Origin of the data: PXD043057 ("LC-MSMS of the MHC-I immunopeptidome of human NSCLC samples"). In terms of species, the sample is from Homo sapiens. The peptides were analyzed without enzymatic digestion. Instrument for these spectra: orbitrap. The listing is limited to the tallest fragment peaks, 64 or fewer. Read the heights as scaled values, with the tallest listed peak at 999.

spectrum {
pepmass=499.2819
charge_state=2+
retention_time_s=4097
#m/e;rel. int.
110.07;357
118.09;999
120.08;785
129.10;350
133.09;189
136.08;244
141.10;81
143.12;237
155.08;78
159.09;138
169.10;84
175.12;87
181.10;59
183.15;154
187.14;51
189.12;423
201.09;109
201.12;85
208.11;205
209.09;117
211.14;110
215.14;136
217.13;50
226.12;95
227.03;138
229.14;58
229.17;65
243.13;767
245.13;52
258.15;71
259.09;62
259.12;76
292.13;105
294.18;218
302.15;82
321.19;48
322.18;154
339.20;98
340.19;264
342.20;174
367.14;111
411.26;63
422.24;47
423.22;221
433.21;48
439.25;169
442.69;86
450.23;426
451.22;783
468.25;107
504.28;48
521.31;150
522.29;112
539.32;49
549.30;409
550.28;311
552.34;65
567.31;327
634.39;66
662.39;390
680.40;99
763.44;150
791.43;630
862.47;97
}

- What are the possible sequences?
  QPLEVLEAV
Estimated confidence: confident, 99%
Close rivals: none close

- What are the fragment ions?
  m/z 118.09: y1
m/z 189.12: y2
m/z 226.12: b2
m/z 339.20: b3
m/z 468.25: b4
m/z 567.31: b5
m/z 680.40: b6
m/z 208.11: b2-H2O
m/z 209.09: b2-NH3
m/z 321.19: b3-H2O
m/z 322.18: b3-NH3
m/z 450.23: b4-H2O
m/z 451.22: b4-NH3
m/z 549.30: b5-H2O
m/z 550.28: b5-NH3
m/z 662.39: b6-H2O
m/z 791.43: b7-H2O
m/z 862.47: b8-H2O
m/z 539.32: a5
m/z 183.15: internal PL-CO
m/z 201.09: internal EA
m/z 211.14: internal PL
m/z 215.14: internal LE-CO
m/z 243.13: internal LE
m/z 340.19: internal PLE
m/z 342.20: internal LEV
m/z 439.25: internal PLEV
m/z 552.34: internal PLEVL